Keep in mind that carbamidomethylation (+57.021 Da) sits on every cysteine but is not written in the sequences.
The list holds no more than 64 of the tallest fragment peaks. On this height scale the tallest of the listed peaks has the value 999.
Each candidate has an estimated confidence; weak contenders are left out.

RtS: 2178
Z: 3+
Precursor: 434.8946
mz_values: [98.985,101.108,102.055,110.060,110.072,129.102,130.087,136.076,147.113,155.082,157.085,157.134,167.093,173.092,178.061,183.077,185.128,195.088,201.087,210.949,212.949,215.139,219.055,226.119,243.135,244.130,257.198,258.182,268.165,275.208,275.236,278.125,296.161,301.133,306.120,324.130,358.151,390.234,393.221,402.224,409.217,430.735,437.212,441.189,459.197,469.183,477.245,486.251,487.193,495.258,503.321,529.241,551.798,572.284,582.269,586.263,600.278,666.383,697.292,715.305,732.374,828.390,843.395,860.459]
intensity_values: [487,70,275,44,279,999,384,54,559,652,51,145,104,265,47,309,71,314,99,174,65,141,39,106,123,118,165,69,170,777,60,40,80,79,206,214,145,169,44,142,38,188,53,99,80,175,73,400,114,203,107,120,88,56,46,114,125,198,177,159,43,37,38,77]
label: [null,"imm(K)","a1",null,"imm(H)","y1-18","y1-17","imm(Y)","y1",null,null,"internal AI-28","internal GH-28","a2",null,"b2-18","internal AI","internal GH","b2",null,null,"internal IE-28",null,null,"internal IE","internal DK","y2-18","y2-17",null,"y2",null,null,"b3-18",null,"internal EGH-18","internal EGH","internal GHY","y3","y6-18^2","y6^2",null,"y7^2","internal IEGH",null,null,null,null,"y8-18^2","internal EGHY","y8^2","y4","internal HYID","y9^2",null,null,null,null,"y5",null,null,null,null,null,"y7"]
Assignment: EAIEGHYIDKK, probability 99%
Modified residues: none
Chemical formula: C58H91N15O19
Matched intensity: 71%
Cleavages seen: 9 of 10
Protein's organism: Chlamydomonas reinhardtii
Order not fixed by the main ion series: E1-A2

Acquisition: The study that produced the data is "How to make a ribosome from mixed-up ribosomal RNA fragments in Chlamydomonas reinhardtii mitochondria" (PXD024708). Species: Chlamydomonas reinhardtii. Digestion of the proteins employed trypsin. MS/MS acquired on Q Exactive.